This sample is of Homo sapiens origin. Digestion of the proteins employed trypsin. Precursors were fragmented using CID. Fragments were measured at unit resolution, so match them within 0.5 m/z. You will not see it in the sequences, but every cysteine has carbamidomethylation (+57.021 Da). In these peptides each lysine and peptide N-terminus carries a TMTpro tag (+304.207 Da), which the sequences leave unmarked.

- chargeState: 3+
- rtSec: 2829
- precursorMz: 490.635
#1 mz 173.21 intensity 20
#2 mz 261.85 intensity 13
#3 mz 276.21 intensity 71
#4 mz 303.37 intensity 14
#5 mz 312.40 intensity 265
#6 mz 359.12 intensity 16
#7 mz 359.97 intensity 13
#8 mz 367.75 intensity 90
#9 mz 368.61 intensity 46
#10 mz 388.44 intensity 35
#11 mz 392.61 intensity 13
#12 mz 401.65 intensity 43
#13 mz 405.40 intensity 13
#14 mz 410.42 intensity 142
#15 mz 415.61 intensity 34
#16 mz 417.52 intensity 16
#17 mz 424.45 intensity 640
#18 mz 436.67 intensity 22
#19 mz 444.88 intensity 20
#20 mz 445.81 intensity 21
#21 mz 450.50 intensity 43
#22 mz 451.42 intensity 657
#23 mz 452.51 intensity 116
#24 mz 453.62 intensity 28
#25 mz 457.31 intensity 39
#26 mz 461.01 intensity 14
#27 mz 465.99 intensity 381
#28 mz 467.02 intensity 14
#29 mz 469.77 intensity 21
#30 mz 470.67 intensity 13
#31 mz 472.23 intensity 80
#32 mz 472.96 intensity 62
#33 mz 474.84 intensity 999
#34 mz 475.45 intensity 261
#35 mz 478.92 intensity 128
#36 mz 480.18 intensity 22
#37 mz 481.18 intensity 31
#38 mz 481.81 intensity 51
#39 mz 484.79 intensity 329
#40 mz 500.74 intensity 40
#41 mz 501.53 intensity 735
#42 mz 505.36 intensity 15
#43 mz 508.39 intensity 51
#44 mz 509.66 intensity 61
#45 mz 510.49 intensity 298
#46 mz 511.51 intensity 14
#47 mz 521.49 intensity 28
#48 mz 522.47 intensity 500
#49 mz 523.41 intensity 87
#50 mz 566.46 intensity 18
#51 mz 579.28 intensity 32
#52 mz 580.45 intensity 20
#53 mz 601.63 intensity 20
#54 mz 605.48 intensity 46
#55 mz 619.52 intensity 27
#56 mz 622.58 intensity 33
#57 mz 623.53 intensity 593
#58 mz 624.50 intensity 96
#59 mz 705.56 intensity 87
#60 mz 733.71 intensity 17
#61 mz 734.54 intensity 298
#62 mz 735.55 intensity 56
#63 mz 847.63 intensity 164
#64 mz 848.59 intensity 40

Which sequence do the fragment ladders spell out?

The precursor has m/z 490.635 and charge 3+, which gives a neutral mass of 1468.883 Da.

Take water plus a proton (19.018) as the start and read the y series from the C-terminus:
y1 451.42: +432.40 = K(+304.21)
y2 522.47: +71.05 = A
y3 623.53: +101.06 = T
Step from the final y ion to the whole peptide (MH+): 846.36 = residues not identified by this step

b series, reading in from the N-terminus, initial value a proton (1.007):
b 619.52: +618.51 = a gap (could be Q + W, after taking off the terminal +304.21, in either order)
b 734.54: +115.02 = D
b 847.63: +113.09 = L/I
How far from the last b ion to MH+ minus water? 604.25 = residues not identified by this step

These steps get as far as [gap 618.51]DLTAK, leaving the gaps open. Each L may be isoleucine.

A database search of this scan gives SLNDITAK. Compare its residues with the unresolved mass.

618.51 Da is [TMTpro]-SLN, whose residues add up to 618.366.
Its calculated mass is 1468.875 Da, and the precursor gives 1468.883.

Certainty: very strong
Peak identities:
- 312.40: y3(2+)
- 367.75: b4(2+)
- 424.45: b5(2+)
- 451.42: y1
- 452.51: y1+i
- 465.99: b6-H2O(2+)
- 474.84: b6(2+)
- 484.79: p-H2O(3+)
- 501.53: b7-H2O(2+)
- 510.49: b7(2+)
- 522.47: y2
- 523.41: y2+i
- 605.48: y3-H2O
- 619.52: b3
- 623.53: y3
- 624.50: y3+i
- 734.54: b4
- 735.55: b4+i
- 847.63: b5
- 848.59: b5+i